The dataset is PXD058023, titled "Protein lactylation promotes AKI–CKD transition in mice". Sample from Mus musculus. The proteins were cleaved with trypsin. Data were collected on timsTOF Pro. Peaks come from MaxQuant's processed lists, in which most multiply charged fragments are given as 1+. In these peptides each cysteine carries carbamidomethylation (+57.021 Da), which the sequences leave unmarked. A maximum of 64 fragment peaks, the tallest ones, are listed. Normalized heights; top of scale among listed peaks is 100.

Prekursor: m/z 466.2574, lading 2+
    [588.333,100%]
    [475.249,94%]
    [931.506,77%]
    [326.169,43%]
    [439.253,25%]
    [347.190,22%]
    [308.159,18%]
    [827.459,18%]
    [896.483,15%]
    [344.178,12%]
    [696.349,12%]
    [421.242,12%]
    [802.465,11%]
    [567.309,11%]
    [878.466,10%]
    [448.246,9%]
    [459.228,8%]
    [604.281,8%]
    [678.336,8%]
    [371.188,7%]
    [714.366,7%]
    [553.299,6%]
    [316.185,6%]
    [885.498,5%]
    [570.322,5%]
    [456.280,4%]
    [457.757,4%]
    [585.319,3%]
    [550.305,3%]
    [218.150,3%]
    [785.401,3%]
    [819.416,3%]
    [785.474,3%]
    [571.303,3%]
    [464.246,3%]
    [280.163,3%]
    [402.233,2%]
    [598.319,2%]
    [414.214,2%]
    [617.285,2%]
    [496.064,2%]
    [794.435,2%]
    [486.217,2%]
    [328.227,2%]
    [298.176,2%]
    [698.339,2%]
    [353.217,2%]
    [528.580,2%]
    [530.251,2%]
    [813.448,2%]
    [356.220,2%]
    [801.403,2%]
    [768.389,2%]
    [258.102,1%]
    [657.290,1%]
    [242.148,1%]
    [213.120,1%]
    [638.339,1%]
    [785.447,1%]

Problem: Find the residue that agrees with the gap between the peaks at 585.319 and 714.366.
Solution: For a gap of 129.047, the match is glutamate (E), with residue mass 129.043.

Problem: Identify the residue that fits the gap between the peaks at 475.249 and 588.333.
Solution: With a residue mass of 113.084, leucine or isoleucine (L/I) matches the gap of 113.084.

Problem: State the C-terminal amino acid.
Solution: K, that is, lysine.

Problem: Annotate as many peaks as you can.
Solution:
- y2 +AK, 218.15
- y3 +E, 347.19
- y4 +Q, 475.25
- y5 +I, 588.33
- y6 +K[hydroxyisobutyryl], 802.47
- b2 +EK[hydroxyisobutyryl], 344.18
- b4 +IQ, 585.32
- b5 +E, 714.37
- b6 +A, 785.40
- y5-H2O, 570.32
- y5-NH3, 571.30
- y6-NH3, 785.45
- b2-H2O, 326.17
- b3-H2O, 439.25
- b4-H2O, 567.31
- b5-H2O, 696.35
- b6-NH3, 768.39
- a2, 316.19
- p, 931.51
- int. IQ, 242.15
- int. IQE, 371.19
- int. K[hydroxyisobutyryl]IQ, 456.28

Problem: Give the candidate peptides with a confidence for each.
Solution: EK[hydroxyisobutyryl]IQEAK
Reliability: fairly high, 90%

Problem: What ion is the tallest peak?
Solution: m/z 588.333 is y5: the last 5 residues (IQEAK), charge 1+.

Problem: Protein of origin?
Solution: Nicotinamide phosphoribosyltransferase (Nampt, Q99KQ4), residues 78 to 84.

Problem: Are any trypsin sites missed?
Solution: There are none.